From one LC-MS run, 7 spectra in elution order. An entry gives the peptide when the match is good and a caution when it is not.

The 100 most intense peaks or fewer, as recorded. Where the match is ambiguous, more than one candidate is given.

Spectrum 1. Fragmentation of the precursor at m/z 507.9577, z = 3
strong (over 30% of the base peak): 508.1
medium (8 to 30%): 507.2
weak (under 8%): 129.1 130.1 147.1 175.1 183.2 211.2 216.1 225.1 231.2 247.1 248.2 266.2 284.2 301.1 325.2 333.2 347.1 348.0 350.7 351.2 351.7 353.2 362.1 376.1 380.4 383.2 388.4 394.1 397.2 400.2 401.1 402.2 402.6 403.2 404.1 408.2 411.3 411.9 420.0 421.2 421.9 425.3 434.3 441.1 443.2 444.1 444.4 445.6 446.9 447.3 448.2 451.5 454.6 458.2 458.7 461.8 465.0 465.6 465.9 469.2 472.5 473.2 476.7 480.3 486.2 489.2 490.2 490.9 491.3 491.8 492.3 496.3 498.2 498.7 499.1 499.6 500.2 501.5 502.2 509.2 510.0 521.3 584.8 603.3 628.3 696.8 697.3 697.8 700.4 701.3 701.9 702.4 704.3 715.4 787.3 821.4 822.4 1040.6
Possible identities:
  KHSKPGSVPIVSER at M+1: 99%
Matched intensity: 20%
Source protein: DDB1- and CUL4-associated factor 13 (Dcaf13, Q6PAC3)
Residues whose order the peaks leave open: G6-S7, V11-E13
Interpreted peaks:
175.1,y1
490.2,y4
603.3,y5
700.4,y6
350.7,y6^2
400.2,y7^2
472.5,y9^2
1040.6,y10
584.8,y11^2
628.3,y12^2
696.8,y13^2
465.0,y13^3
266.2,b2
353.2,b3
821.4,b8
411.3,b8^2
473.2,y4-17
248.2,b2-18
704.3,b7-18
325.2,a3
701.3,y6 M+1

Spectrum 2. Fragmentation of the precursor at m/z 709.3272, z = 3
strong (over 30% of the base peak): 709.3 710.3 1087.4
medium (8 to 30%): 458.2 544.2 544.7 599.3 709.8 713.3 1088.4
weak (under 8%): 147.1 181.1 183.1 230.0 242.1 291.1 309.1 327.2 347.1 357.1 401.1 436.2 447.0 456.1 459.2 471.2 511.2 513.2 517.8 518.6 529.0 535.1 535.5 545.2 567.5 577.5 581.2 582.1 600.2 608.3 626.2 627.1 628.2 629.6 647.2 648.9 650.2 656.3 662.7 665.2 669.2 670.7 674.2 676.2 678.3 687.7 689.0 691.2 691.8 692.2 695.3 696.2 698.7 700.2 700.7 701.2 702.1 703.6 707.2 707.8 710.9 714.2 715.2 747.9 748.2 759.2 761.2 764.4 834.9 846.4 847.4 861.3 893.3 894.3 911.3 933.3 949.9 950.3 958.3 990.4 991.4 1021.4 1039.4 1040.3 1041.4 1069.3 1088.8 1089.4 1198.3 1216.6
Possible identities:
  PSLC[Carbamidomethyl]PASPTQPGSSC[Carbamidomethyl]PTPER: 99%
Matched intensity: 33%
Source protein: Embryonal Fyn-associated substrate (Efs, Q64355)
Residues whose order the peaks leave open: P1-C4, P5-A6, P8-T9, P16-T17, P18-R20
Interpreted peaks:
401.1,y3
599.3,y5
759.2,y6
846.4,y7
933.3,y8
990.4,y9
1087.4,y10
544.2,y10^2
707.2,y13^2
834.9,y16^2
458.2,b4
626.2,b6
713.3,b7
911.3,b9
1039.4,b10
764.4,b15^2
581.2,y5-18
695.3,b7-18
1021.4,b10-18
511.2,b10-18^2
703.6,parent-18^3
600.2,y5 M+1
696.2,b7-18 M+1
714.2,b7 M+1
847.4,y7 M+1
991.4,y9 M+1
1040.3,b10 M+1
1088.4,y10 M+1

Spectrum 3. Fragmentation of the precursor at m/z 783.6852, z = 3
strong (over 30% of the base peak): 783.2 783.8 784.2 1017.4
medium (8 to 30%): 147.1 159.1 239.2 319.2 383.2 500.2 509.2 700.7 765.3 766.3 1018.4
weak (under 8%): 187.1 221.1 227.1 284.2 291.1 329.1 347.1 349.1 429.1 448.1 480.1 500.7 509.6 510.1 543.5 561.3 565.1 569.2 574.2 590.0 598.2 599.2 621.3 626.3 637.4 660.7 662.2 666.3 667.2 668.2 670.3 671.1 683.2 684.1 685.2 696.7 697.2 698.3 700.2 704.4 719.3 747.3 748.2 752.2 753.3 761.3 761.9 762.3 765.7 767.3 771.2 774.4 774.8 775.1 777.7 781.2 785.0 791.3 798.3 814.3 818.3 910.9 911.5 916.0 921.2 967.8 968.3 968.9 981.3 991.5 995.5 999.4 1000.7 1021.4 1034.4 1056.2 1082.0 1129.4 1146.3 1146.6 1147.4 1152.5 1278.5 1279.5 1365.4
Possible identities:
  SVPVDSAEAQSGGM[Oxidation]PEETLEN[Deamidated]GK: 95%
Matched intensity: 23%
Source protein: ATP-dependent RNA helicase DDX18 (Ddx18, Q8K363)
Residues whose order the peaks leave open: S1-V2, D5-A9, G12-M14, P15-E16, N21-G22
Interpreted peaks:
147.1,y1
319.2,y3
448.1,y4
561.3,y5
662.2,y6
791.3,y7
1017.4,y9
509.2,y9^2
1278.5,y12
683.2,y13^2
747.3,y14^2
1082.0,y21^2
284.2,b3
383.2,b4
999.4,y9-18
1147.4,y10-17
159.1,a2
777.7,parent-18^3
1018.4,y9 M+1

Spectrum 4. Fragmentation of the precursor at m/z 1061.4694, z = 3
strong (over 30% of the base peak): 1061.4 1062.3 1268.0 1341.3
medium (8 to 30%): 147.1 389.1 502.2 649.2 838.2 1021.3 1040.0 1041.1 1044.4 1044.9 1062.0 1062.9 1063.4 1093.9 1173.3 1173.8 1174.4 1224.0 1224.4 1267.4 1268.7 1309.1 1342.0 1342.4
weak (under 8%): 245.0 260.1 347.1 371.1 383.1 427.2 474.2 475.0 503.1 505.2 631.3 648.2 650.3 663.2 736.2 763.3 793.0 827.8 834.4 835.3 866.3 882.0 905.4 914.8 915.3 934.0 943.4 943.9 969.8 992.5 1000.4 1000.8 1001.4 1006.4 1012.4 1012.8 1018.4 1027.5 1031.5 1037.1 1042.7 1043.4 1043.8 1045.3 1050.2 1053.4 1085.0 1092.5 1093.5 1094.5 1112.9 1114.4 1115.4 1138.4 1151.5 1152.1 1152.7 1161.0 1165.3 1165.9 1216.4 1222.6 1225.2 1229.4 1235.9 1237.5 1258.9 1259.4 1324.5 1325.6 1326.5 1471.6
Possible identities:
  GSDELFSTC[Carbamidomethyl]VSNGPFIM[Oxidation]SSSASAAN[Deamidated]GNDSKK: 98%
Matched intensity: 33%
Source protein: Polypyrimidine tract-binding protein 1 (Ptbp1, P17225)
Residues whose order the peaks leave open: S2-D3, S19-A21, G26-K30
Interpreted peaks:
147.1,y1
648.2,y6
763.3,y7
834.4,y8
905.4,y9
992.5,y10
1237.5,y13
1324.5,y14
1471.6,y15
793.0,y16^2
866.3,y17^2
914.8,y18^2
943.4,y19^2
1000.4,y20^2
1044.4,y21^2
1093.9,y22^2
1173.3,y23^2
1224.0,y24^2
1341.3,y26^2
1042.7,y30^3
260.1,b3
389.1,b4
502.2,b5
649.2,b6
371.1,b4-18
1165.9,b23-18^2
474.2,a5
1268.0,b25^2 or y25^2
650.3,b6 M+1
1325.6,y14 M+1

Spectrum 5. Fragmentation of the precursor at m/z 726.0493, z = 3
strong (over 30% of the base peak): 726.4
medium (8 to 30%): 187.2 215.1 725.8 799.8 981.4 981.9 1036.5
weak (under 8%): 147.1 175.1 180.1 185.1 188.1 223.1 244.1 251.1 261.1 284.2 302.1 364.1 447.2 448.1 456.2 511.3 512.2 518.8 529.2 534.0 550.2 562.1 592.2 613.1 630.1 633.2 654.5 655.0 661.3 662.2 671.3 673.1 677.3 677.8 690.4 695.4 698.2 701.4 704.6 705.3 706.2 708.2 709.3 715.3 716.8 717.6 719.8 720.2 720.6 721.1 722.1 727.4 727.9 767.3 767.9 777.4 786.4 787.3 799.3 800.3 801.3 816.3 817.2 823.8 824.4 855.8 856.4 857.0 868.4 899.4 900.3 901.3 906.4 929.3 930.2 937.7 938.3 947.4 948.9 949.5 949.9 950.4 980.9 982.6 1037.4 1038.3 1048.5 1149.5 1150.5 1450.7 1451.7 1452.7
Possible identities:
  TLSYLM[Oxidation]PGFIHLDSQPLAR at M+1: 75%
  TLSYLMP[Oxidation]GFIHLDSQPLAR at M+1: 20%
These differ only in where the modification sits.
Source protein: RNA helicase (Ddx43, D3Z6P9)
Interpreted peaks (top candidate):
175.1,y1
180.1,y3^2
456.2,y4
671.3,y6
786.4,y7
899.4,y8
1036.5,y9
518.8,y9^2
1149.5,y10
677.3,y12^2
1450.7,y13
799.8,y14^2
856.4,y15^2
937.7,y16^2
981.4,y17^2
215.1,b2
302.1,b3
695.4,b12^2
284.2,b3-18
447.2,b4-18
187.2,a2
719.8,parent-18^3
900.3,y8 M+1
1150.5,y10 M+1

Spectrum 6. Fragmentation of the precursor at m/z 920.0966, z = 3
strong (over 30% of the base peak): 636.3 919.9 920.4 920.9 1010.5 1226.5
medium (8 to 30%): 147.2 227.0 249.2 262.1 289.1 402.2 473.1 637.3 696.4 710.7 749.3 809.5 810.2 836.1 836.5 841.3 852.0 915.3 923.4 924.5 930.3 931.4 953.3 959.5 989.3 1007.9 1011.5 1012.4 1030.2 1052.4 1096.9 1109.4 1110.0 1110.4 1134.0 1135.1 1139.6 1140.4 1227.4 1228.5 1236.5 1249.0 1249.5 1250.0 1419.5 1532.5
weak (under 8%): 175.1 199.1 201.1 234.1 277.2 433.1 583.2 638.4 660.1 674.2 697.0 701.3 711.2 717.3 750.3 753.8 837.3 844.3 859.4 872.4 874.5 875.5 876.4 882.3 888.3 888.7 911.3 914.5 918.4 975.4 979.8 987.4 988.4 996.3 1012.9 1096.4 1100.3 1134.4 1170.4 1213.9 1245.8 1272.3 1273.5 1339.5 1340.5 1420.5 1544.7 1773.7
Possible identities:
  TC[Carbamidomethyl]SASDIHIDN[Deamidated]GFLSESSSIYALNR: 90%
Matched intensity: 41%
Source protein: Complement factor H (Cfh, P06909)
Residues whose order the peaks leave open: T1-C2, S3-I7, N11-G12
Interpreted peaks:
175.1,y1
289.1,y2
402.2,y3
473.1,y4
636.3,y5
749.3,y6
836.5,y7
923.4,y8
1010.5,y9
1139.6,y10
1226.5,y11
1339.5,y12
1773.7,y16
1012.9,y18^2
1249.5,y23^2
262.1,b2
872.4,b8
1100.3,b10
1272.3,b12
1419.5,b13
710.7,b13^2
1532.5,b14
717.3,b7-18
701.3,b13-18^2
234.1,a2
844.3,a8
637.3,y5 M+1
750.3,y6 M+1
924.5,y8 M+1
1011.5,y9 M+1
1140.4,y10 M+1
1227.4,y11 M+1
1273.5,b12 M+1
1340.5,y12 M+1
1420.5,b13 M+1

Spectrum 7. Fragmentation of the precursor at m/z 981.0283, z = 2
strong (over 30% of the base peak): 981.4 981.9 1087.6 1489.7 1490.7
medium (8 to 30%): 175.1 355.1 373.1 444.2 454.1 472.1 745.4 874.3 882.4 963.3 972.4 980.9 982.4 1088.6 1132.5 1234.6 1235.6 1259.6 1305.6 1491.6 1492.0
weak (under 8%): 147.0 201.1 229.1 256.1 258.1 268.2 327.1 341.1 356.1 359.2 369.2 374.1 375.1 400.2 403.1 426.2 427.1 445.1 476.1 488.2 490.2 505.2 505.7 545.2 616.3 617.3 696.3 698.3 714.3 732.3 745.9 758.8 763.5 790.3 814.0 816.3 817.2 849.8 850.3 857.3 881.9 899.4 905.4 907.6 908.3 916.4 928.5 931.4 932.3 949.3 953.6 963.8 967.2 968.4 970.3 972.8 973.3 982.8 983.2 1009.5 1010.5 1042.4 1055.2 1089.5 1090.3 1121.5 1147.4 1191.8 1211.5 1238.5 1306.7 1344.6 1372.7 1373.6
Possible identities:
  VN[Deamidated]GTVPSAFPNLYQLALR: 95%
Matched intensity: 38%
Residues whose order the peaks leave open: N2-T4, P6-S7, P10-L12, Y13-L15, A16-L17
Interpreted peaks:
175.1,y1
359.2,y3
763.5,y6
1087.6,y9
1234.6,y10
1305.6,y11
1489.7,y13
931.4,y17^2
373.1,b4
472.1,b5
874.3,b9
341.1,y3-18
355.1,b4-18
454.1,b5-18
857.3,b9-17
1344.6,b13-17
444.2,a5
745.4,y6-18 or y13^2
374.1,b4 M+1
1088.6,y9 M+1
1235.6,y10 M+1
1306.7,y11 M+1
1490.7,y13 M+1

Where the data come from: In terms of species, the sample is from Mus musculus. Proteins were subjected to digestion with trypsin. Setup: Orbitrap Fusion Lumos, HCD. Fragment m/z values are accurate only to about 0.5.